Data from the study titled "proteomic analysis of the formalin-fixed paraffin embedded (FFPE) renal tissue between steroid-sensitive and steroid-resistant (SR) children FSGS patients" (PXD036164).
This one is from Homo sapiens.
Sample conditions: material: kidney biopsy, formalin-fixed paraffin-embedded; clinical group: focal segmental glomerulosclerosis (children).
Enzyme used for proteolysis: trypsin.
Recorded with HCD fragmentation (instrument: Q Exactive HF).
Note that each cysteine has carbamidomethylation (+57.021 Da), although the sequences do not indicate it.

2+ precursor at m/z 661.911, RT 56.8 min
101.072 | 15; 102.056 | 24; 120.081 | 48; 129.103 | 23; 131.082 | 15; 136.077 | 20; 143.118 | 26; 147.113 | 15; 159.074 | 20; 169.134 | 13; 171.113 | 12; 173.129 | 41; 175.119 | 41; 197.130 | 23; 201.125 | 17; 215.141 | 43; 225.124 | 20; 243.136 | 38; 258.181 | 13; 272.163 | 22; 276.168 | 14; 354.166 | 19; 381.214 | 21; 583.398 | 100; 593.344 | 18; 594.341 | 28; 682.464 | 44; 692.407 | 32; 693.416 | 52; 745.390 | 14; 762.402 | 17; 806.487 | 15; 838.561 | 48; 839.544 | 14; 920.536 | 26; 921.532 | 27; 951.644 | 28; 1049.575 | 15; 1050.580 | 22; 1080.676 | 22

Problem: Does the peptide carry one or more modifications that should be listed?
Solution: Yes, specifically formylation on K5.

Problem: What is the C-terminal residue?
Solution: It is arginine (R).

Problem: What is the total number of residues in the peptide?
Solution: 11 residues long.

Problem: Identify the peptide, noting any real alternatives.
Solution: ELELK[Formyl]VPLVVR, high

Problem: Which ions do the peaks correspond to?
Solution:
102.056 → a1
169.134 → int VP-CO
175.119 → y1
197.130 → int VP
215.141 → a2
225.124 → b2-H2O
243.136 → b2
354.166 → b3-H2O
583.398 → y5
682.464 → y6
838.561 → y7
951.644 → y8
1080.676 → y9

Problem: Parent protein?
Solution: Succinate--CoA ligase [GDP-forming] subunit beta, mitochondrial (SUCLG2, Q96I99), residues 382 to 392.

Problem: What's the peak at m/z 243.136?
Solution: m/z 243.136 is labelled b2, which refers to the first 2 residues (EL), charge 1+.